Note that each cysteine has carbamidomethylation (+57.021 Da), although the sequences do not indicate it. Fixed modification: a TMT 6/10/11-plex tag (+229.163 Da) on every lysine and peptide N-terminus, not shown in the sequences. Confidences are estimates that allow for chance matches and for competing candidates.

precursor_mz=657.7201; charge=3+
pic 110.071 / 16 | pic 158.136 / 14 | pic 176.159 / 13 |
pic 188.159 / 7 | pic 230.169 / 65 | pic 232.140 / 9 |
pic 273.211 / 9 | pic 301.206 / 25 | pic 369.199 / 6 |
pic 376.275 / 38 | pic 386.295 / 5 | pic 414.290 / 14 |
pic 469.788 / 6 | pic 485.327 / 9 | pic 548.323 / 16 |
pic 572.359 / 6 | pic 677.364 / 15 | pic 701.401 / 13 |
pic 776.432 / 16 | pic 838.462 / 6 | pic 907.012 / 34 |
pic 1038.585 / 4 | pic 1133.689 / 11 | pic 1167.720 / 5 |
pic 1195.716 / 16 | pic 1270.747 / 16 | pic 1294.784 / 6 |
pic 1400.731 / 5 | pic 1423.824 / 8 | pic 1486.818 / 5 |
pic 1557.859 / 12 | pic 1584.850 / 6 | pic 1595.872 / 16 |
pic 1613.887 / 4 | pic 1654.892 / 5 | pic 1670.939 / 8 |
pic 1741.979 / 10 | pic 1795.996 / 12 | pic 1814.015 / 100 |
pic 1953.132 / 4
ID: AIASEHKVEGDK (0.99)
PTMs: only the fixed ones
Formula: C78[13C]12H150N19[15N]3O26
Theoretical neutral mass: 1970.1405 Da
Bonds covered: 10 of 11
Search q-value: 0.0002
From protein: Protein disulfide-isomerase (NEMVEDRAFT_v1g118540, A7SHH5)
Protein positions: 187-198
Species: Nematostella vectensis
Observed mass: 1970.138 Da
Order not fixed by the main ion series: G10-D11
Peak assignments:
110.071: immonium H
230.169: intact tag
273.211: a1
301.206: b1
376.275: y1
386.295: a2
414.290: b2
485.327: b3
548.323: y3
572.359: b4
677.364: y4
701.401: b5
776.432: y5
838.462: b6
1133.689: y6
1167.720: a7
1195.716: b7
1270.747: y7
1294.784: b8
1423.824: b9
1486.818: y9
1557.859: y10
1595.872: b11
1670.939: y11

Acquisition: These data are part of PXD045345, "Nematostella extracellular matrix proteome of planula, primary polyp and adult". Sample: Nematostella vectensis. Sample details: material: decellularized mesoglea (extracellular matrix). Proteins were digested with trypsin. Mass spectrometer used: Q Exactive.